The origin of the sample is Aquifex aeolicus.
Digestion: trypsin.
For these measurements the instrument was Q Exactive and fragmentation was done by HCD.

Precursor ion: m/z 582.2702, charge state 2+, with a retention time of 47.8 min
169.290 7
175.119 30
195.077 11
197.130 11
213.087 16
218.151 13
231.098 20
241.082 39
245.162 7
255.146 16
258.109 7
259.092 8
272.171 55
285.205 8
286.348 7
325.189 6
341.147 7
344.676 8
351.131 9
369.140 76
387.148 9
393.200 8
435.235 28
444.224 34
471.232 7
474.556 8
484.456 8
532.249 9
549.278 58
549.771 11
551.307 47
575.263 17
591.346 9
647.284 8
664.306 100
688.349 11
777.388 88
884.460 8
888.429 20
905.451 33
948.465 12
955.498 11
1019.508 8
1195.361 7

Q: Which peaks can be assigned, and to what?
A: [(664.306, "y5"), (777.388, "y6"), (369.140, "b3-H2O"), (549.278, "y4"), (272.171, "y2"), (241.082, "b2-H2O"), (444.224, "y7-H2O²⁺"), (905.451, "y7"), (175.119, "y1"), (435.235, "y3"), (888.429, "y7-NH3"), (231.098, "a2"), (255.146, "y2-NH3"), (532.249, "y4-NH3"), (387.148, "b3"), (259.092, "b2"), (647.284, "y5-NH3"), (258.109, "internal EQ")]

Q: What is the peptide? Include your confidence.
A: EEQLDNYPR
Posterior probability: 0.99

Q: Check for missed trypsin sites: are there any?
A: No missed sites.